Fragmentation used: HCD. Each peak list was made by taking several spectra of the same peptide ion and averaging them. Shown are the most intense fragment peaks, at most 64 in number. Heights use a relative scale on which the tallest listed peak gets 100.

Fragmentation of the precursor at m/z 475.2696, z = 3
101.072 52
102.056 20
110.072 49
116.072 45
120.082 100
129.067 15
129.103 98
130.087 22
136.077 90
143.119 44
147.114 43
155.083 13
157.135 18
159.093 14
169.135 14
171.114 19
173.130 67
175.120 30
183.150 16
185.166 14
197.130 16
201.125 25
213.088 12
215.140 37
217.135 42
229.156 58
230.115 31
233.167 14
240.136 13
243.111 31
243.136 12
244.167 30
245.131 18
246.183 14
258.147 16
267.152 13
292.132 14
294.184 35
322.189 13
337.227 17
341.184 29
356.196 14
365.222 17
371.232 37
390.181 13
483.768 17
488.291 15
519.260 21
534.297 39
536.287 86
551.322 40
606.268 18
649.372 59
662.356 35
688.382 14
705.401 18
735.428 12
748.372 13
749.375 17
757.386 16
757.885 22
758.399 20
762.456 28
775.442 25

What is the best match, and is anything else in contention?
KEIYQLINQFK (high, 99%)

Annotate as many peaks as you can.
* 101.072 = Imm-Q
* 102.056 = Imm-E
* 120.082 = Imm-F
* 129.103 = y1-H2O
* 130.087 = y1-NH3
* 136.077 = Imm-Y
* 147.114 = y1
* 240.136 = b2-H2O
* 258.147 = b2
* 294.184 = y2
* 356.196 = internal-INQ
* 371.232 = b3
* 390.181 = internal-NQF
* 519.260 = y4-NH3
* 534.297 = b4
* 536.287 = y4
* 649.372 = y5
* 662.356 = b5
* 762.456 = y6
* 775.442 = b6

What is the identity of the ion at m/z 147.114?
m/z 147.114 is due to y1, that is, the last residue (K), charge 1+.